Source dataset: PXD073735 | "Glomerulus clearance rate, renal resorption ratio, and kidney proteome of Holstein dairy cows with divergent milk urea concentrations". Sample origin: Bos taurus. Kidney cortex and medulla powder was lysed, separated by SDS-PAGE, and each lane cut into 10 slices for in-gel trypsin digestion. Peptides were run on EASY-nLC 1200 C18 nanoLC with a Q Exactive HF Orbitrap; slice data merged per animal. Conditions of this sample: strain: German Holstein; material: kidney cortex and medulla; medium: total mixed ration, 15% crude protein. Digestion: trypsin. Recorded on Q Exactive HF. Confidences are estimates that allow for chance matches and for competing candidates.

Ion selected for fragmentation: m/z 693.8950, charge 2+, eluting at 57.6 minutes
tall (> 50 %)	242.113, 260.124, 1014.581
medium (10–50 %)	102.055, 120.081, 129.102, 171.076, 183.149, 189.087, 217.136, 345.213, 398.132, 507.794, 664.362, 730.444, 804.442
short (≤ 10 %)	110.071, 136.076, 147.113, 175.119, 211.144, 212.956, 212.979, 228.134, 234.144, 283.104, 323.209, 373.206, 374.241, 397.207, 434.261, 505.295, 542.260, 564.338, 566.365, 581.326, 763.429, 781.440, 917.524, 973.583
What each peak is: 147.113 [y1 +K] | 234.144 [y2 +S] | 434.261 [y4 +TV] | 505.295 [y5 +A] | 804.442 [y8 +GEI] | 917.524 [y9 +I] | 1014.581 [y10 +P] | 507.794 [y10++] | 564.338 [y11++ +L] | 189.087 [b2 +TS] | 260.124 [b3 +A] | 373.206 [b4 +L] | 129.102 [y1-H2O] | 171.076 [b2-H2O] | 242.113 [b3-H2O] | 345.213 [a4] | 183.149 [internal-LP-CO] | 211.144 [internal-LP] | 397.207 [internal-PIGE] | 581.326 [internal-PIGEIA] | 102.055 [E immonium]
What it could be:
  TSALPIGEIATVSK [very strong, 99%]
Elemental formula: C61H107N15O21; Explained intensity: 76%; Measured neutral mass: 1385.775 Da; Specificity: one end was not made by the enzyme